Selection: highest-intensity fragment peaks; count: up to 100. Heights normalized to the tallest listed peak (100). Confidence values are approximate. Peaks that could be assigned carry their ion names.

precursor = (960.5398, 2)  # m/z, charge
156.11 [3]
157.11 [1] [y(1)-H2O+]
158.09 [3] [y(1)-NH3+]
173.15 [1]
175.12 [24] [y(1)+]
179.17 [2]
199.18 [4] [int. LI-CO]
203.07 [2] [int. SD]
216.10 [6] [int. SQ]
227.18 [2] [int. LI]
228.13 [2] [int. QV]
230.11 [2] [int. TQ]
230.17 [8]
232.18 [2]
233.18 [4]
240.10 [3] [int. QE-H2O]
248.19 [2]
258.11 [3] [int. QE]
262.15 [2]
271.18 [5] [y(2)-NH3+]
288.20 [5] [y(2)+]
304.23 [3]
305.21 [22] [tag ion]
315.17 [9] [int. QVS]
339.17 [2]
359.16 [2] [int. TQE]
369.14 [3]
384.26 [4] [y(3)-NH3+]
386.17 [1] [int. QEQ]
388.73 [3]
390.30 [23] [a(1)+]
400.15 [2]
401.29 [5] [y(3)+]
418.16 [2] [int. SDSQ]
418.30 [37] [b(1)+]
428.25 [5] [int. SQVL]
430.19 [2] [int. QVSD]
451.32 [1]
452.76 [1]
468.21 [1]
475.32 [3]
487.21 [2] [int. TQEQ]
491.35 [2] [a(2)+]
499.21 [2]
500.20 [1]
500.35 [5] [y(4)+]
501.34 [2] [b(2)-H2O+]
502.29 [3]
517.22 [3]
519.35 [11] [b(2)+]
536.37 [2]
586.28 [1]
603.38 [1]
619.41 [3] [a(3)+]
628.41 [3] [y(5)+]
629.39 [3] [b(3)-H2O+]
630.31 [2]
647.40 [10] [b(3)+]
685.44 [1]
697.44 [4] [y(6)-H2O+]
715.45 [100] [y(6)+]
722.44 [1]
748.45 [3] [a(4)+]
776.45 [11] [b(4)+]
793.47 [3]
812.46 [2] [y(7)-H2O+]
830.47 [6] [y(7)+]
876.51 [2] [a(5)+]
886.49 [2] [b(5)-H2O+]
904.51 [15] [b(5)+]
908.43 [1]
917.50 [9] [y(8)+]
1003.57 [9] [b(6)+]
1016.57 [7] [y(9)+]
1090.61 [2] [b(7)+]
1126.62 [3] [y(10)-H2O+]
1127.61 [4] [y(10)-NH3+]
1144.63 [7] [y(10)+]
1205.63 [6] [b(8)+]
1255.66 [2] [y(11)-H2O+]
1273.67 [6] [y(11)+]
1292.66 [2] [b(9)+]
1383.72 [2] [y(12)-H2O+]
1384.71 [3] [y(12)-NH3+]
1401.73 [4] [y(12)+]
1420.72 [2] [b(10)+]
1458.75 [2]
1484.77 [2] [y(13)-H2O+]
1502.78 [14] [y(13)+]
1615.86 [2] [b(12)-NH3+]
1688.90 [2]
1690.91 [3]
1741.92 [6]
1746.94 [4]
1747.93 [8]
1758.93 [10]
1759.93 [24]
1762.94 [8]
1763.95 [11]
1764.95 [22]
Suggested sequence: [TMTpro]-LTQEQVSDSQVLIR, confident
Molecular formula: C76[13C]7H143N21[15N]2O28
Monoisotopic mass: 1919.0648 Da
Mass error: +0.1 ppm
Explained intensity: 73%
Bonds covered: 13 of 13
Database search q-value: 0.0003
Species: Rattus norvegicus
Precursor neutral mass: 1919.065 Da

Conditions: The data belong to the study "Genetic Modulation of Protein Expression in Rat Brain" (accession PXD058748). The sample was taken from Rattus norvegicus. The sample: material: whole brain. The protein sample was treated with trypsin for digestion. MS2 spectra: HCD, acquired on Orbitrap Fusion.